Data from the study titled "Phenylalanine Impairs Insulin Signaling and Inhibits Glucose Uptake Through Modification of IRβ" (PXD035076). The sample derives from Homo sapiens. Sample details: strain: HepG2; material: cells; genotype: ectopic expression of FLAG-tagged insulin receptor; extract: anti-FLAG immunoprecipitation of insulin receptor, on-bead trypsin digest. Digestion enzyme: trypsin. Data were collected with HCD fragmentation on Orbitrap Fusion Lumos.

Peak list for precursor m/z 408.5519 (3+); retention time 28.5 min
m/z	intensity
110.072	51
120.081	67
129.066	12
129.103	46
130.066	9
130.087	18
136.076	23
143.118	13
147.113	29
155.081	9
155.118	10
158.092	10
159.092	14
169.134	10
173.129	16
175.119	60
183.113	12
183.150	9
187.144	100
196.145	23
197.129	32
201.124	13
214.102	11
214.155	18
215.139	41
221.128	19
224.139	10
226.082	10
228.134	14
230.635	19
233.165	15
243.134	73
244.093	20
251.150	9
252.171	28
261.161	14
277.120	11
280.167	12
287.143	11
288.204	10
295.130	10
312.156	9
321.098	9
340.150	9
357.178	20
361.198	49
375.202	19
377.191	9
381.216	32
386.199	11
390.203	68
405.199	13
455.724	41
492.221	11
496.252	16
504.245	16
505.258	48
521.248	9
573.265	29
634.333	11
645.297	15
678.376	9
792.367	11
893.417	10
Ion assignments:
- 175.119: y1 +R
- 230.635: y3++ +ER
- 405.199: y6++ +FSD
- 455.724: y7++ +T
- 505.258: y8++ +V
- 215.139: b2 +TL
- 158.092: y1-NH3
- 645.297: y5-NH3
- 792.367: y6-NH3
- 496.252: y8-H2O++
- 197.129: b2-H2O
- 187.144: a2
- 120.081: imm(F)
First choice: TLVTFSDERR
Conf.: 0.99
Modified residues: none | Chemical formula: C52H86N16O18 | Theoretical neutral mass: 1222.6306 Da | Explained intensity: 34% | Bonds covered: 5 of 9 | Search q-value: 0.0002 | From protein: Insulin receptor (INSR, P06213) | Position in protein: 595-604 | Residues the ladder does not order: T1-L2, F5-D7, E8-R9